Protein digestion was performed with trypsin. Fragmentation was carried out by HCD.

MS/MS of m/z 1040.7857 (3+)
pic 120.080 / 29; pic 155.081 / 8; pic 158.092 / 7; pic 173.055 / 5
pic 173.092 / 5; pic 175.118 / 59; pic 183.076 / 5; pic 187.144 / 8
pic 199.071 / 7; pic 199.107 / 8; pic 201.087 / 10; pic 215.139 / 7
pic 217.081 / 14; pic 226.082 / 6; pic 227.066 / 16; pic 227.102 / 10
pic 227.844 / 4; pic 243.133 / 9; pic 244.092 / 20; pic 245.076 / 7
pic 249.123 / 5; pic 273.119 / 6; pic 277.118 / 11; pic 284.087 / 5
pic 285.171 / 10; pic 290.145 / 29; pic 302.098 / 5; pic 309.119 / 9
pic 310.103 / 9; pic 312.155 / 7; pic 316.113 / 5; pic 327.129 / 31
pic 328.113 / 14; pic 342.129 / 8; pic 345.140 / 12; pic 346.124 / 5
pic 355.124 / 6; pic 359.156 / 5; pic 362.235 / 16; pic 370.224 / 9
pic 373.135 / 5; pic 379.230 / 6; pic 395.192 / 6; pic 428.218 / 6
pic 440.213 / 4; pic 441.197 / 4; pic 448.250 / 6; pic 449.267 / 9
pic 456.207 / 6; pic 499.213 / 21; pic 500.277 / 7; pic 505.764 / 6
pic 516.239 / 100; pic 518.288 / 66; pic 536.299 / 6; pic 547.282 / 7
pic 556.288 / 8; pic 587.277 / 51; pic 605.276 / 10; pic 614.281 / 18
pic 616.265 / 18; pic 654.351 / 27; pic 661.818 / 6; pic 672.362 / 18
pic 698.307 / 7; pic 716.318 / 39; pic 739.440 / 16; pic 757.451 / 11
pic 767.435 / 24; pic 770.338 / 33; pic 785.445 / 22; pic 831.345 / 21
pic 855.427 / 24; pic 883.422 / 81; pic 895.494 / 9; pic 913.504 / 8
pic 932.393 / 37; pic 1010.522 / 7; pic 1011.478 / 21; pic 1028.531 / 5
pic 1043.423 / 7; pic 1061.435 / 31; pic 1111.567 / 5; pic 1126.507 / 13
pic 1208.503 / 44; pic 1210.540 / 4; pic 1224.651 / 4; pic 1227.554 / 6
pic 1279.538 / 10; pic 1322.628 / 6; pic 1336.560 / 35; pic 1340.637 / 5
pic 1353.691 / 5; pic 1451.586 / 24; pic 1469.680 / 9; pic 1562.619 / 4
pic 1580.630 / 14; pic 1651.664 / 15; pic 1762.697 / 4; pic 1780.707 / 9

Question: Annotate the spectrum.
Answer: 120.080 -> F immonium, 155.081 -> int PG, 158.092 -> y_1-NH3, 173.055 -> int DG, 173.092 -> int EA-CO, 175.118 -> y_1, 183.076 -> int EA-H2O, 187.144 -> int TL-CO, 199.071 -> int DT-H2O, 199.107 -> int PE-CO, 201.087 -> int EA, 215.139 -> int TL, 217.081 -> int DT, 227.066 -> int ED-H2O, 227.102 -> int PE, 243.133 -> int LE, 244.092 -> int QD, 245.076 -> int ED, 249.123 -> int FE-CO, 273.119 -> y_2-NH3, 277.118 -> int FE, 284.087 -> int EDG-H2O, 290.145 -> y_2, 302.098 -> int EDG, 316.113 -> int AED, 327.129 -> int QDT-H2O, 328.113 -> int ETD-H2O, 342.129 -> int PED, 345.140 -> int QDT, 346.124 -> int ETD, 362.235 -> b_1, 373.135 -> int AEDG, 449.267 -> b_2, 499.213 -> y_4-NH3, 516.239 -> y_4, 518.288 -> b_3-H3PO4, 587.277 -> y_5, 616.265 -> b_3, 672.362 -> b_5-H3PO4, 698.307 -> y_6-H2O, 716.318 -> y_6, 770.338 -> b_5, 785.445 -> b_6-H3PO4, 831.345 -> y_7, 855.427 -> a_6, 883.422 -> b_6, 913.504 -> b_7-H3PO4, 932.393 -> y_8, 1011.478 -> b_7, 1028.531 -> b_8-H3PO4, 1043.423 -> y_9-H2O, 1061.435 -> y_9, 1126.507 -> b_8, 1208.503 -> y_10, 1227.554 -> b_9, 1279.538 -> y_11, 1322.628 -> b_10-H2O, 1336.560 -> y_12, 1340.637 -> b_10, 1451.586 -> y_13, 1469.680 -> b_11, 1562.619 -> y_14-H2O, 1580.630 -> y_14, 1651.664 -> y_15, 1762.697 -> y_16-H2O, 1780.707 -> y_16

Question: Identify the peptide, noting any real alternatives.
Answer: [TMTpro]-GSS[Phospho]PGIQDTLEAEDGAFETDEAPEDR - near certain

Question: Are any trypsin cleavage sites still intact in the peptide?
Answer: There are none.

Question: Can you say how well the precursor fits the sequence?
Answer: The computed m/z is 1040.7878; the error is therefore -2.1 ppm.